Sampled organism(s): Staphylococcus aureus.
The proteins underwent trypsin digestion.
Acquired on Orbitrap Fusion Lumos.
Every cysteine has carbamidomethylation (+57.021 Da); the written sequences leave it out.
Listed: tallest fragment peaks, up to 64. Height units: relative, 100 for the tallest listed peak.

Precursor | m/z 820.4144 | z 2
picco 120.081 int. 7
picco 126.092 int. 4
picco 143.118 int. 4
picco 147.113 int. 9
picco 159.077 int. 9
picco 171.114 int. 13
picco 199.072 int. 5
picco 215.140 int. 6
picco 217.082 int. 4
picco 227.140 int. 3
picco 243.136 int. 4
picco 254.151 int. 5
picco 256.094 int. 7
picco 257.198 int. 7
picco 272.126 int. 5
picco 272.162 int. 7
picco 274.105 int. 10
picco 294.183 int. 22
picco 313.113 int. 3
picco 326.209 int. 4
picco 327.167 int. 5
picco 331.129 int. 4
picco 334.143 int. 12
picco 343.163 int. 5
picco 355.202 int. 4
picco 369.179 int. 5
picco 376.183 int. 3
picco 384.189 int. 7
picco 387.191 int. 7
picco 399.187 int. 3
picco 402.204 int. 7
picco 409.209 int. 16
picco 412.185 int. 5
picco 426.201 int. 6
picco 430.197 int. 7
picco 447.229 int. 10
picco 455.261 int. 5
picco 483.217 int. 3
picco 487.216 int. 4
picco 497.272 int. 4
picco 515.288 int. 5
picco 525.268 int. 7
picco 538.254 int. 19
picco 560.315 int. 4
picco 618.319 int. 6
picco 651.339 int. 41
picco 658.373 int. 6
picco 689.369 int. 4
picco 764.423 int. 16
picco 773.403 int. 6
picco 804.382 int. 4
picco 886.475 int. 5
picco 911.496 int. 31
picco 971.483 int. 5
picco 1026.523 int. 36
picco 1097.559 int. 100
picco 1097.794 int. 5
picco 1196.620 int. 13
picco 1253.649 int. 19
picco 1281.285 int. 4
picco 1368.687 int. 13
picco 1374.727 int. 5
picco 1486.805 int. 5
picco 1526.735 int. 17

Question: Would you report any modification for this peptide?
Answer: No modification to report.

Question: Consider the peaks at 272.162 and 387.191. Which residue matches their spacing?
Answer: The spacing comes out at 115.029. That corresponds to aspartate (D), residue mass 115.027.

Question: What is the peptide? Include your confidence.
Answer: IGTDGVADFILEDFK
Confidence in the match: confident
Other candidates: nothing close

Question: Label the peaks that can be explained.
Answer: y9 = 1097.559, y5 = 651.339, y8 = 1026.523, y7 = 911.496, y2 = 294.183, y4 = 538.254, y11 = 1253.649, y14 = 1526.735, y3 = 409.209, y6 = 764.423, y12 = 1368.687, y10 = 1196.620, b2 = 171.114, int. ADF = 334.143, int. ADFI = 447.229, int. GTD = 274.105, int. GT = 159.077, y1 = 147.113, b6-H2O = 525.268, int. GTD-H2O = 256.094, imm(F) = 120.081, b3 = 272.162, b4 = 387.191, int. LE-CO = 215.140, b5-H2O = 426.201, y11-H2O++ = 618.319, int. DGV = 272.126, b4-H2O = 369.179, b3-H2O = 254.151, b10-H2O = 971.483, int. DGVA = 343.163, int. TD-H2O = 199.072, a2 = 143.118, int. TD = 217.082, int. GTDG = 331.129, int. LE = 243.136

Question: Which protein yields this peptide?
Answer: Ribokinase (rbsK, A0A641A913), residues 63 to 77 (other genes whose proteins hold it: 2).